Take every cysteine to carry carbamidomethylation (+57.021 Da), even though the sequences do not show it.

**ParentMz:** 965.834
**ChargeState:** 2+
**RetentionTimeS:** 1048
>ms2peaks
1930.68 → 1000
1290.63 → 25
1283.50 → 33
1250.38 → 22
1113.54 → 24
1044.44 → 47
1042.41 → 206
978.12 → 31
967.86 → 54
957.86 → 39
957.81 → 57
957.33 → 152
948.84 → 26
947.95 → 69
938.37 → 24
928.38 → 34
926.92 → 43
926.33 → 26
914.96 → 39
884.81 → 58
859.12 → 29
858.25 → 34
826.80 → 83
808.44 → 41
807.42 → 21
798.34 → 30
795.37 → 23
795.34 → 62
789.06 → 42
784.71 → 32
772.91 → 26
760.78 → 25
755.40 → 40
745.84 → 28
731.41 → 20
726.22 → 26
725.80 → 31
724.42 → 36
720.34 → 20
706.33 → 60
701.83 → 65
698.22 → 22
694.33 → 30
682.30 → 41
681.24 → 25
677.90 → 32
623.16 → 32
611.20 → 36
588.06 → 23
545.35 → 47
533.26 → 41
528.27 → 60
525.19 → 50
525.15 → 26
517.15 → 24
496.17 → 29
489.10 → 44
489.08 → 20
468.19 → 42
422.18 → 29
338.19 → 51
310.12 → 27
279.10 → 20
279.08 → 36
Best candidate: YDGCDDYSCNDNNYR (90%)
Mods: only the fixed ones
Monoisotopic mass: 1929.6530 Da
Bonds covered: 4 of 14
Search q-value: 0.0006
Precursor neutral mass: 1929.653 Da
Order not fixed by the main ion series: Y1-D2, G3-Y7, S8-C9, D11-R15
Peak assignments: [(1042.41, "y8"), (957.33, "parent-17^2+"), (826.80, "y13^2+"), (795.34, "y6"), (1250.38, "b10")]

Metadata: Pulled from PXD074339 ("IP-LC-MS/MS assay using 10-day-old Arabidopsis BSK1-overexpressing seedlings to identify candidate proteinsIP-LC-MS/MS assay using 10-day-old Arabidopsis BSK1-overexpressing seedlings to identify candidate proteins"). The sample is from Arabidopsis thaliana. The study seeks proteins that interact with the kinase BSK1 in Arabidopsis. Conditions of this sample: material: seedlings; time: 10 days; extract: anti-GFP immunoprecipitation. Proteolytic enzyme: trypsin. Setup: timsTOF Pro, CID.